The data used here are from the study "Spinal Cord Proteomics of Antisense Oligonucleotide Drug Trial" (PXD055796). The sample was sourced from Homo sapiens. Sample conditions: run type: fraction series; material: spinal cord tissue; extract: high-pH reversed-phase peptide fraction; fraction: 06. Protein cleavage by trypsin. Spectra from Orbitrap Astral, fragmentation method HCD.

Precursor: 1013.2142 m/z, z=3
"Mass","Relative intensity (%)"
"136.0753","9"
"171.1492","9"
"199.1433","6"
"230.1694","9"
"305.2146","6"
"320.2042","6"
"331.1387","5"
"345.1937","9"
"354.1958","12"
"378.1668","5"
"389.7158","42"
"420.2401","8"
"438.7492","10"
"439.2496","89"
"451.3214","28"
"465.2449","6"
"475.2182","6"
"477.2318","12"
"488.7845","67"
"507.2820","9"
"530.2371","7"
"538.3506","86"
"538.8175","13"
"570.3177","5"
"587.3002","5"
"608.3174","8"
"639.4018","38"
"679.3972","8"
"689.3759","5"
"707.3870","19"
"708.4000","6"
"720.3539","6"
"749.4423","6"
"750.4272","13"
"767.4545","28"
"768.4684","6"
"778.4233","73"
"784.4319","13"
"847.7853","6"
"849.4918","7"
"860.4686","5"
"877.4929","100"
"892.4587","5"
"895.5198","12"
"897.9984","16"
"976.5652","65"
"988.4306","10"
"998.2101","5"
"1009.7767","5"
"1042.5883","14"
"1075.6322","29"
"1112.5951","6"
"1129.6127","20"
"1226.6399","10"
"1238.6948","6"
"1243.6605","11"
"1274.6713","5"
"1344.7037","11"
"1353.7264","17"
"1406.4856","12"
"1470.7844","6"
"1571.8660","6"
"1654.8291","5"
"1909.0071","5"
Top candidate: [TMTpro]-DSTVAVVVYDITNLNSFQQTSK[TMTpro] 99%
Elemental formula: C122[13C]14H219N29[15N]4O44; Theoretical neutral mass: 3036.6265 Da; Precursor error: -1.9 ppm; Intensity explained: 71%; Backbone bonds with an ion: 20 of 21; From protein: Ras-related protein Rab-6B (RAB6B, Q9NRW1); Location: 85-106; Neutral mass: 3036.621 Da; Residues whose order the peaks leave open: N13-L14
Assigned peaks: immonium Y = 136.0753, int. VV-CO = 171.1492, int. VV = 199.1433, tag ion = 305.2146, y3^2+ = 320.2042, int. VYD = 378.1668, b1 = 420.2401, y5-H2O^2+ = 439.2496, y1 = 451.3214, int. VVYD = 477.2318, b2 = 507.2820, y2 = 538.3506, b3 = 608.3174, y3 = 639.4018, a4 = 679.3972, b4-H2O = 689.3759, b4 = 707.3870, y4-H2O = 749.4423, y4-NH3 = 750.4272, y4 = 767.4545, b5 = 778.4233, b6 = 877.4929, y5 = 895.5198, b7 = 976.5652, y6 = 1042.5883, b8 = 1075.6322, y7-NH3 = 1112.5951, y7 = 1129.6127, y8-NH3 = 1226.6399, b9 = 1238.6948, y8 = 1243.6605, b10 = 1353.7264, y10 = 1470.7844, y11 = 1571.8660, b15 = 1909.0071